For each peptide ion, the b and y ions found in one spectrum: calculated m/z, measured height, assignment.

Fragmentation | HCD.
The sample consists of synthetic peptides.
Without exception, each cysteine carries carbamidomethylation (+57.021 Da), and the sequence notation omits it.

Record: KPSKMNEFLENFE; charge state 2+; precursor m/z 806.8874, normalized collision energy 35
148.060 28 y1
226.155 28 b2
295.129 100 y2
313.187 24 b3
408.208 5 b7 2+
409.172 11 y3
441.282 11 b4
481.742 20 b8 2+
538.284 17 b9 2+
572.323 7 b5
602.805 17 b10 2+
659.827 23 b11 2+
686.365 12 b6
733.361 9 b12 2+
798.367 15 y6
815.408 29 b7
962.476 37 b8
1075.560 30 b9
1204.603 27 b10
1300.588 4 y10
1318.646 17 b11

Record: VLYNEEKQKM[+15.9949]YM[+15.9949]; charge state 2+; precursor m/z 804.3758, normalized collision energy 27
166.053 27 y1
213.160 51 b2
329.117 44 y2
376.223 11 b3
476.152 17 y3
490.266 5 b4
566.803 3 b9 2+
604.247 16 y4
616.768 26 y9 2+
619.309 9 b5
640.321 14 b10 2+
698.300 100 y10 2+
721.853 23 b11 2+
732.305 17 y5
748.351 8 b6
754.842 37 y11 2+
860.400 24 y6
876.446 6 b7
989.443 24 y7
1004.505 19 b8
1118.486 18 y8
1132.600 22 b9
1232.529 24 y9
1279.635 13 b10
1395.592 20 y10
1442.698 4 b11

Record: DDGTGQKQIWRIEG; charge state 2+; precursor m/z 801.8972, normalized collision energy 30
288.083 14 b3
389.130 13 b4
474.267 34 y4
607.836 19 y10 2+
643.318 51 b11 2+
658.359 16 y11 2+
660.346 57 y5
686.870 100 y12 2+
699.860 19 b12 2+
744.384 63 y13 2+
764.381 34 b13 2+
773.430 47 y6
830.364 17 b8
901.489 63 y7
943.448 16 b9
1029.584 46 y8
1214.664 16 y10

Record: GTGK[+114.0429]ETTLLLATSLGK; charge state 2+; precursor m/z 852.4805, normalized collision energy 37
147.113 31 y1
159.076 11 b2
204.134 100 y2
317.218 50 y3
404.250 73 y4
458.236 18 b4
505.298 86 y5
576.335 100 y6
587.278 15 b5
689.419 72 y7
802.503 54 y8
902.458 13 b8
915.587 32 y9
1015.542 17 b9
1016.635 32 y10
1117.683 51 y11
1246.725 56 y12

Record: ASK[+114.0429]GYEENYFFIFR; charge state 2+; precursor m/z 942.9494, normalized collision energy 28
175.119 15 y1
322.187 37 y2
401.214 42 b3
435.271 27 y3
458.236 10 b4
582.340 36 y4
621.299 17 b5
729.408 32 y5
750.342 10 b6
855.894 3 b13 2+
863.915 60 y12 2+
879.384 8 b7
892.472 23 y6
907.431 18 y13 2+
993.427 5 b8
1006.515 31 y7
1135.557 41 y8
1156.491 7 b9
1264.600 56 y9
1303.559 5 b10
1427.663 29 y10
1450.627 4 b11
1484.684 100 y11
1563.711 4 b12
1710.780 2 b13
1726.822 1 y12